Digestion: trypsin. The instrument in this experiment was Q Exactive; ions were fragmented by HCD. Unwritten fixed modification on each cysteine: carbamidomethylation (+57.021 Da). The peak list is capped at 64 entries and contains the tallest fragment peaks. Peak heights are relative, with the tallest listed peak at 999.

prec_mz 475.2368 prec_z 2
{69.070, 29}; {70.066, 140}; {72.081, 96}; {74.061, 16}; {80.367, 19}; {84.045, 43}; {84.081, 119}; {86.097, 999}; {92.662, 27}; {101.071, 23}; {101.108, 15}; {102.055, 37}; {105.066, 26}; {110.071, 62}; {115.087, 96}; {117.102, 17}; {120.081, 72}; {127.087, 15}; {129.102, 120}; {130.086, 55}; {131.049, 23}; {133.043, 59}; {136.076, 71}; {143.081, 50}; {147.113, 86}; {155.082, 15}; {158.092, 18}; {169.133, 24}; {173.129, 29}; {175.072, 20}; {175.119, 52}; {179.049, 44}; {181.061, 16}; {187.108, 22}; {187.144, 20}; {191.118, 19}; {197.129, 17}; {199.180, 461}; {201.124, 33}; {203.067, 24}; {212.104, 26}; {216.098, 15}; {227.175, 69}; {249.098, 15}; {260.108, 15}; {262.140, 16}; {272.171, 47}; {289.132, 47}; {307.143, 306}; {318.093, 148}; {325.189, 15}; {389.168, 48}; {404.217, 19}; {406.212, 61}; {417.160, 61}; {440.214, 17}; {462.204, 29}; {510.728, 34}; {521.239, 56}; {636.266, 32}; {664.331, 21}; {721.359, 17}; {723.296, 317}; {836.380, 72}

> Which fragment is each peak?
147.11 = y1 +K, 307.14 = y2 +C, 406.21 = y3 +V, 521.24 = y4 +D, 636.27 = y5 +D, 723.30 = y6 +S, 836.38 = y7 +I, 227.18 = b2 +II, 129.10 = y1-H2O, 130.09 = y1-NH3, 289.13 = y2-H2O, 199.18 = a2, 173.13 = int(IS-CO), 175.07 = int(SD-CO), 201.12 = int(IS), 203.07 = int(SD), 260.11 = int(VC), 318.09 = int(SDD), 417.16 = int(SDDV), 72.08 = V immonium, 84.08 = K-NH3 immonium, 86.10 = L/I immonium, 101.11 = K immonium, 133.04 = C(cam) immonium

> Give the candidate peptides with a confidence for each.
IISDDVCK
Estimated probability: 0.99

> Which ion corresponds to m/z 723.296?
m/z: 723.296 | Ion: y6 | Description: the last 6 residues (SDDVCK), charge 1+